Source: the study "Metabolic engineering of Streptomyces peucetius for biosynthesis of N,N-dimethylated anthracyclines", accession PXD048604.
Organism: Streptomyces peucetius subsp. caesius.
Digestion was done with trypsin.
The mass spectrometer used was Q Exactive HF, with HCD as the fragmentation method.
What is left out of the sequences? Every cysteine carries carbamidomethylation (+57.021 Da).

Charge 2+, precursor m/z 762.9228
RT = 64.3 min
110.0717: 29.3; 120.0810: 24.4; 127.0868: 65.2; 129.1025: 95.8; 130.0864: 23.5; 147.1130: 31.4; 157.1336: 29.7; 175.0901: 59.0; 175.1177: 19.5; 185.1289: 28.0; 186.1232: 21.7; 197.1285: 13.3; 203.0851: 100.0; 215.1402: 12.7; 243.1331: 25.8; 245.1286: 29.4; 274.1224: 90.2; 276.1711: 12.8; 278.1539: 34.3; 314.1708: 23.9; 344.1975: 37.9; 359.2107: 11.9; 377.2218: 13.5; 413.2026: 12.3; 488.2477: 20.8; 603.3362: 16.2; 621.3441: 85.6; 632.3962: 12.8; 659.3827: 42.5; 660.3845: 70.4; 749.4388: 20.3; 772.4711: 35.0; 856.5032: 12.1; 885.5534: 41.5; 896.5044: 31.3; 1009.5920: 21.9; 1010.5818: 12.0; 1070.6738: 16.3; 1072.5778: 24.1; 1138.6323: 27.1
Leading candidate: AMALELFKPFVMK, 0.99
Modified residues: none | Molecular formula: C73H117N15O16S2 | Calculated mass: 1523.8244 Da | Mass error: +4.3 ppm | Backbone bonds with an ion: 10 of 12 | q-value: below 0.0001 | From protein: DNA-directed RNA polymerase subunit beta' (rpoC, A0ABY6I9X6) | Location: 446-458 | Taxon: Streptomyces peucetius | Neutral mass: 1523.831 Da | Stretches of unproven order: A1-M2, P9-F10
Identified fragments: {"imm. F": 120.0810, "y1-H2O+": 129.1025, "y1-NH3+": 130.0864, "y1+": 147.1130, "internal-AL-CO": 157.1336, "a2+": 175.0901, "internal-AL": 185.1289, "b2+": 203.0851, "internal-LE-CO": 215.1402, "internal-LE": 243.1331, "internal-PF": 245.1286, "b3+": 274.1224, "internal-FK": 276.1711, "y2+": 278.1539, "internal-ALE": 314.1708, "internal-PFV": 344.1975, "y3-H2O+": 359.2107, "y3+": 377.2218, "y5+": 621.3441, "y6+": 749.4388, "y7+": 896.5044, "y8+": 1009.5920, "y9+": 1138.6323}